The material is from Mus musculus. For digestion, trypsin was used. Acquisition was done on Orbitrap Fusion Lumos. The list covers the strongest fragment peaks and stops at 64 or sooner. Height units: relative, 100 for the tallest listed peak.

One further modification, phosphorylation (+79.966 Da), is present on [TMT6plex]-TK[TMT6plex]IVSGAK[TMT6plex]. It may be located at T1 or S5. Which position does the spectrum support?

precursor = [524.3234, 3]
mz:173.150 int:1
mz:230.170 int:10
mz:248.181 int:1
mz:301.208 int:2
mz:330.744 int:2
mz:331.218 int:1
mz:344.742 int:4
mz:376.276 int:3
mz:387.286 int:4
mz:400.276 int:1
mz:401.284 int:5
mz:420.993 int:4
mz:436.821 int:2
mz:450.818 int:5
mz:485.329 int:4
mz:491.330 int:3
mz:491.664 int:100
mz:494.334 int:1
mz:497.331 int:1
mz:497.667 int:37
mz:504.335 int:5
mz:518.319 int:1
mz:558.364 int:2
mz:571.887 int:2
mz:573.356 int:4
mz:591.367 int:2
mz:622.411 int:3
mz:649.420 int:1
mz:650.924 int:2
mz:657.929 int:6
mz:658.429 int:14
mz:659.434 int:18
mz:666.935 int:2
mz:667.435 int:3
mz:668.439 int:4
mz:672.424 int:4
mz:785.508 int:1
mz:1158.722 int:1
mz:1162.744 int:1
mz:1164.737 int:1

Site: S5. Peptide: [TMT6plex]-TK[TMT6plex]IVS[Phospho]GAK[TMT6plex]. When tested against b2++ at 344.742, b3++ at 401.284 and b4++ at 450.818, the placement at S5 holds and the placement at T1 does not.

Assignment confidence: firm
Assignments:
- tag ion, 230.170
- b1, 331.218
- b2++, 344.742
- y1, 376.276
- b3++, 401.284
- b4++, 450.818
- b5-H3PO4++, 485.329
- prec-H3PO4+++, 491.664
- y3, 504.335
- prec-H2O+++, 518.319
- y7-H3PO4++, 571.887
- y4-H3PO4, 573.356
- y5-H3PO4, 672.424
- y6-H3PO4, 785.508